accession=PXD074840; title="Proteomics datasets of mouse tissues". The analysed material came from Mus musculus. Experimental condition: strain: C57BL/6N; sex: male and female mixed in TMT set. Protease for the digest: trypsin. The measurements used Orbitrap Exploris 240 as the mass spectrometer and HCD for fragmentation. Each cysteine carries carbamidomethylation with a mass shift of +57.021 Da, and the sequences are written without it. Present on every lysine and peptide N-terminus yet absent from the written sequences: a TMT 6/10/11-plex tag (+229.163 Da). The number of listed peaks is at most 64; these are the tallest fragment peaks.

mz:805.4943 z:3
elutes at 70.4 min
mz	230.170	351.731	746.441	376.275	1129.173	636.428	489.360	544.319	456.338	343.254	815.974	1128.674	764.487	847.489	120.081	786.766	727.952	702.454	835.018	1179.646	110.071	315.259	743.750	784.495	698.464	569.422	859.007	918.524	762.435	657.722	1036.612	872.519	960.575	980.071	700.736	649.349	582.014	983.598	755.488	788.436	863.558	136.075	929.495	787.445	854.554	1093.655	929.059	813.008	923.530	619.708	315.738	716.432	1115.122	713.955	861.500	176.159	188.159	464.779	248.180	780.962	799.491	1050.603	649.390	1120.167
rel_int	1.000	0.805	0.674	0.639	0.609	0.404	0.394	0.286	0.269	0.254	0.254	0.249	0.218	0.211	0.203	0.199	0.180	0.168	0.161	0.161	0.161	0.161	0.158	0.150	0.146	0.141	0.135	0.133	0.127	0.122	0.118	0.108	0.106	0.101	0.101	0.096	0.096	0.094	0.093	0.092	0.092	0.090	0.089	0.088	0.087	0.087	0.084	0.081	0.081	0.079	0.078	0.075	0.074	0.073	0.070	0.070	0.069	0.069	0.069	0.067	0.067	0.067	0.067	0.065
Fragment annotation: 376.275 -> y1; 489.360 -> y2; 649.390 -> y3; 746.441 -> y4; 847.489 -> y5; 960.575 -> y6; 780.962 -> y9 2+; 859.007 -> y11 2+; 923.530 -> y12 2+; 980.071 -> y13 2+; 1036.612 -> y14 2+; 343.254 -> b1; 456.338 -> b2; 569.422 -> b3; 698.464 -> b4; 755.488 -> b5; 854.554 -> b6; 983.598 -> b7; 727.952 -> b9 2+; 784.495 -> b10 2+; 835.018 -> b11 2+; 315.259 -> a1; 799.491 -> precursor-H2O 3+; 230.170 -> cleaved tag
First choice: LLLEGVENKLTPCLK
Reliability: 99%
Calculated mass: 2413.4587 Da
Intensity explained: 46%
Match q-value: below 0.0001
Protein: Long-chain-fatty-acid--CoA ligase 1 (Acsl1, P41216)
Organism: Mus musculus